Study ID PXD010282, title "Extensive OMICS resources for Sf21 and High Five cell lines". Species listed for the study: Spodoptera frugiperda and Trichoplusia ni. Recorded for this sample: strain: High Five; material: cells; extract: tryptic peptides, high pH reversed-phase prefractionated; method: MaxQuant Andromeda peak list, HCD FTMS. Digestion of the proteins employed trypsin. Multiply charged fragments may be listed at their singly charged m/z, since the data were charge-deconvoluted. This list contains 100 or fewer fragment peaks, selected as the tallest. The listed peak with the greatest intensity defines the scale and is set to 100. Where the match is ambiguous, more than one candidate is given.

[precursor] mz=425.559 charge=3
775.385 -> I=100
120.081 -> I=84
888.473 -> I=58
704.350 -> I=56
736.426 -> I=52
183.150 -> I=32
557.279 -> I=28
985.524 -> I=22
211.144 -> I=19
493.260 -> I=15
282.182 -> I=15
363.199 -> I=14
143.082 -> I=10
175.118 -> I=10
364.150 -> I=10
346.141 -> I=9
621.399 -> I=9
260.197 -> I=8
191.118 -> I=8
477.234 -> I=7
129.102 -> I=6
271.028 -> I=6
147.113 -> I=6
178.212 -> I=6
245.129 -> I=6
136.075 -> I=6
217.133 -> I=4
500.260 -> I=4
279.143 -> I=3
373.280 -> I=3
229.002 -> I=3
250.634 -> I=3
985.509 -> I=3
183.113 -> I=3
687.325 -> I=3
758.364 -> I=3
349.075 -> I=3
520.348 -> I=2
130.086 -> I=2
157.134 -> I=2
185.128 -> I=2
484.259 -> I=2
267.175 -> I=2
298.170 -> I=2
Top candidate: AAFPLAFGHSTR (0.99)
Modified residues: none
Elemental formula: C59H87N17O15
Calculated mass: 1273.6568 Da
Explained intensity: 76%
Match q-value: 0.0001
Neutral mass: 1273.655 Da
Annotated peaks: 775.385 (y7) | 120.081 (immonium F) | 888.473 (y8) | 704.350 (y6) | 183.150 (int PL-CO) | 557.279 (y5) | 985.524 (y9) | 211.144 (int PL) | 493.260 (y9^2) | 282.182 (int PLA) | 363.199 (y3) | 143.082 (b2) | 175.118 (y1) | 245.129 (int FP) | 217.133 (int FP-CO) | 500.260 (y4) | 279.143 (y5^2) | 250.634 (y4^2) | 687.325 (y6-NH3) | 758.364 (y7-NH3) | 157.134 (int LA-CO) | 185.128 (int LA) | 484.259 (y9-H2O^2)